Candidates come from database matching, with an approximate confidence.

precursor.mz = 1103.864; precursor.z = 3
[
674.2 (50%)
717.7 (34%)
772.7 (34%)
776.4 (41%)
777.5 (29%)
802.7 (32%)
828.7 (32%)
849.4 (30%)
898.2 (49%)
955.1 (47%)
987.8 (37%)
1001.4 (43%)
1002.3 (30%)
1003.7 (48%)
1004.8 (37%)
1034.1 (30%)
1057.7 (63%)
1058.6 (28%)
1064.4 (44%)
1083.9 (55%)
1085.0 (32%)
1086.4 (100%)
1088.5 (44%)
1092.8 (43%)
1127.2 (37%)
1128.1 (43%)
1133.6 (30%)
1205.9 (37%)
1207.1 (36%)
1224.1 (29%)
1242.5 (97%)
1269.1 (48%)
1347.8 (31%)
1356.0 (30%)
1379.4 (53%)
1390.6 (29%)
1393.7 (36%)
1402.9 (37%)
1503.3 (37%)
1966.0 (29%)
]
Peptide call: VITTGENITGASSGIDSESGSPM[+15.9949]VNITLDSAGGR, 60%
Precursor neutral mass: 3308.570 Da
Peaks accounted for: 1057.7 [b11]; 1083.9 [y22++]; 1003.7 [y10]; 955.1 [y19++]; 776.4 [y8]; 1004.8 [y10 isotope]; 1127.2 [y23++]; 717.7 [y14++]; 802.7 [b17++]; 828.7 [b8]; 1058.6 [b11 isotope]

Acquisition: Species in the dataset: Bathymodiolus thermophilus and Bathymodiolus azoricus. Sample details: material: gill tissue. The peptides result from digestion with trypsin. Fragment tolerance: 0.5 m/z.